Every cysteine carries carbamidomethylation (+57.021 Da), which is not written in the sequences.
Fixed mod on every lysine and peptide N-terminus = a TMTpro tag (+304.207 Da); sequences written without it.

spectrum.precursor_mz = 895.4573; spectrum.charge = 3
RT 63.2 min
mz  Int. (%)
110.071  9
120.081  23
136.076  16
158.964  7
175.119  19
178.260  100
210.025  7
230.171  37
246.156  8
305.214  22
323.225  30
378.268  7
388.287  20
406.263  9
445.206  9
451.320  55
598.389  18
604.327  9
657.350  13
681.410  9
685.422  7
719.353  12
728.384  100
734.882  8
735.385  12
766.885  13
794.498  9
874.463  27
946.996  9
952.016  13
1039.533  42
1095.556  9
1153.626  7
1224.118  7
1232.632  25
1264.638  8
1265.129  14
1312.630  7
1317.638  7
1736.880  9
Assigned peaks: y6 728.384, y9 1039.533, whole tag 305.214, y1 175.119, b8^2+ 766.885, y5 657.350, b4-64 719.353, b1 406.263, b3-64 604.327, y11-17 1264.638, y2 246.156, a1 378.268
Candidate peptides:
1) TM[Oxidation]DDMGKEIPVDAPWQAR - 55%
2) TMDDM[Oxidation]GKEIPVDAPWQAR - 35%
The doubt is over which residue is modified.
Taxon: Mus musculus; Neutral mass: 2683.350 Da

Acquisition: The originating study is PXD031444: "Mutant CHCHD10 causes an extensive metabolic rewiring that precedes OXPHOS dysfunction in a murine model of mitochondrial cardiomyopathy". The sample was obtained from Mus musculus. Conditions of this sample: material: heart. Protease: trypsin. Peptides were fragmented with HCD and the spectra were recorded on Orbitrap Fusion Lumos.